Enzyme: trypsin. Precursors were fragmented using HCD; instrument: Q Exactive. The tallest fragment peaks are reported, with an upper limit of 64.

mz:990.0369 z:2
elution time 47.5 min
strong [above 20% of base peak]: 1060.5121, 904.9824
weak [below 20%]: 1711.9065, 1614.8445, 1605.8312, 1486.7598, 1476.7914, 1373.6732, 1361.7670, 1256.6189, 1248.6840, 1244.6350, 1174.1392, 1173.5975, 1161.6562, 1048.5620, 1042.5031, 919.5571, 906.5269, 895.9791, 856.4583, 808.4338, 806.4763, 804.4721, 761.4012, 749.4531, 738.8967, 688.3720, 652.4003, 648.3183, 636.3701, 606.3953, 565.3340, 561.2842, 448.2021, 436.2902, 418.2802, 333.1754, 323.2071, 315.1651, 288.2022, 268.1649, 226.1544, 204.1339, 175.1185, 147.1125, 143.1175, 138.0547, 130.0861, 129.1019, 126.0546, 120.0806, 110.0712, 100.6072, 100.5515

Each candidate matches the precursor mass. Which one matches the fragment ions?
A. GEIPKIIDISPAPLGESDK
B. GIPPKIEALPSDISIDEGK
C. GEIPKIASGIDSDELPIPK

Option B, GIPPKIEALPSDISIDEGK. Matched b and y fragment ions: 2 for A, 20 for B and 1 for C.

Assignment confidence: very high
Assignments:
  147.1125 y_1
  204.1339 y_2
  333.1754 y_3
  448.2021 y_4
  561.2842 y_5
  648.3183 y_6
  761.4012 y_7
  1060.5121 y_10
  1173.5975 y_11
  1244.6350 y_12
  1373.6732 y_13
  1486.7598 y_14
  1614.8445 y_15
  1711.9065 y_16
  856.4583 y_16++
  904.9824 y_17++
  268.1649 b_3
  606.3953 b_6
  806.4763 b_8
  919.5571 b_9
  129.1019 y_1-H2O
  130.0861 y_1-NH3
  315.1651 y_3-H2O
  1042.5031 y_10-H2O
  895.9791 y_17-H2O++
  143.1175 a_2
  226.1544 int PK
  323.2071 int PPK
  436.2902 int IPPK
  565.3340 int PPKIE
  636.3701 int PPKIEA
  652.4003 int PKIEAL